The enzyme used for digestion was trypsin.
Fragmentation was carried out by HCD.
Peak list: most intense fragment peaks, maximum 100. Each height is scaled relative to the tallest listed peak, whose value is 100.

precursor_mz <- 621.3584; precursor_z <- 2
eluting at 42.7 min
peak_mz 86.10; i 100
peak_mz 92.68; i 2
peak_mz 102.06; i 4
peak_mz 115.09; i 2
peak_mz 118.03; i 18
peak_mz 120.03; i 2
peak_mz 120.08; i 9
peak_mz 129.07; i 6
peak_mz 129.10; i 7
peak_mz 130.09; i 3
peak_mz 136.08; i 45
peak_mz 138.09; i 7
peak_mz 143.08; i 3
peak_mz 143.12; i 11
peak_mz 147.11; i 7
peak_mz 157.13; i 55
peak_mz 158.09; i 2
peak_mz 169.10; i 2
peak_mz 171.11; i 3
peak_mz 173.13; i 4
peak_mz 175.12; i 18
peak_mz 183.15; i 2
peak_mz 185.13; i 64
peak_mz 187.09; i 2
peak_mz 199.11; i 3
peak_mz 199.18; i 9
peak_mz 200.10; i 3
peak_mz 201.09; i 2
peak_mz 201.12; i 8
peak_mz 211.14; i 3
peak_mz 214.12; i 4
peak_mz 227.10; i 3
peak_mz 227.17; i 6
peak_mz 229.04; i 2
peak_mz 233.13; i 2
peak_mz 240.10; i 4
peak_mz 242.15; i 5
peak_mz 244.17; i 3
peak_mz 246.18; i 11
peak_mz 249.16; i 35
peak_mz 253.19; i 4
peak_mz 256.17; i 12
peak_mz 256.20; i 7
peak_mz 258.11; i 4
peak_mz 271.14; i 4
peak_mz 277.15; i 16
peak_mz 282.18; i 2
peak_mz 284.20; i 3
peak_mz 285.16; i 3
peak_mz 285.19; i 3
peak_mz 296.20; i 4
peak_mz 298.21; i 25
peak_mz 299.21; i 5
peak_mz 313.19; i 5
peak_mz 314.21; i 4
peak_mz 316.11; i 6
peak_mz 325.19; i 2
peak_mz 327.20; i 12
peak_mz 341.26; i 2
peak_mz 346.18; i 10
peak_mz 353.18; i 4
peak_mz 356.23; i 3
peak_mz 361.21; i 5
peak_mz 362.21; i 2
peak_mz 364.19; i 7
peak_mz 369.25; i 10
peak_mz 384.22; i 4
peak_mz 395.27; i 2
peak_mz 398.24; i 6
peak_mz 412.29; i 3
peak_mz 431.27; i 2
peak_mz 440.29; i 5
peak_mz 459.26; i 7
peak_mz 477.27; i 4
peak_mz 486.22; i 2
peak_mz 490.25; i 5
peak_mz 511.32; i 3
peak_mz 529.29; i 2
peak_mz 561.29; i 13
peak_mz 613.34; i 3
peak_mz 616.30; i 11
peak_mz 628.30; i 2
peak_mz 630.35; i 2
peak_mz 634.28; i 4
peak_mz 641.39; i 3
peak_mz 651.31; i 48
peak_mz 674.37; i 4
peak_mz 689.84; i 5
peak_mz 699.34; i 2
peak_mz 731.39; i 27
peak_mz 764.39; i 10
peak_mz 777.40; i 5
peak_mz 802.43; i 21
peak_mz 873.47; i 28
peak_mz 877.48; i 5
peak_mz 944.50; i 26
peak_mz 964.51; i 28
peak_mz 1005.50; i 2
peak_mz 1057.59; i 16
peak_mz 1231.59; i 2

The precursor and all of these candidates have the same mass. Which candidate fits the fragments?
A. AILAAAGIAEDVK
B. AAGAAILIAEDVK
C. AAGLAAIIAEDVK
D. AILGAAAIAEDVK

Option A: AILAAAGIAEDVK.

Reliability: 0.99
Labelled peaks: 86.10 [immonium L/I], 102.06 [immonium E], 115.09 [internal AA-28], 129.07 [internal AG], 129.10 [y1-18], 130.09 [y1-17], 143.08 [internal AA], 143.12 [internal GI-28], 147.11 [y1], 157.13 [a2], 171.11 [internal GI], 185.13 [b2], 199.18 [internal IL-28], 200.10 [internal AAG], 201.09 [internal AE], 214.12 [internal AAA], 227.17 [internal IL], 242.15 [internal AGI], 246.18 [y2], 256.17 [internal LAA], 271.14 [internal AAAG], 298.21 [b3], 313.19 [internal AAGI], 316.11 [internal AED], 327.20 [internal LAAA], 341.26 [a4], 361.21 [y3], 369.25 [b4], 412.29 [a5], 440.29 [b5], 490.25 [y4], 511.32 [b6], 529.29 [y11(2+)], 561.29 [y5], 674.37 [y6], 731.39 [y7], 802.43 [y8], 873.47 [y9], 944.50 [y10], 1057.59 [y11]
Apparently also in the isolation window: YLSLLPYTDR (2+, m/z 620.83): 175.12 [y1], 277.15 [b2], 364.19 [b3], 477.27 [b4], 651.31 [y5], 764.39 [y6], 877.48 [y7], 964.51 [y8]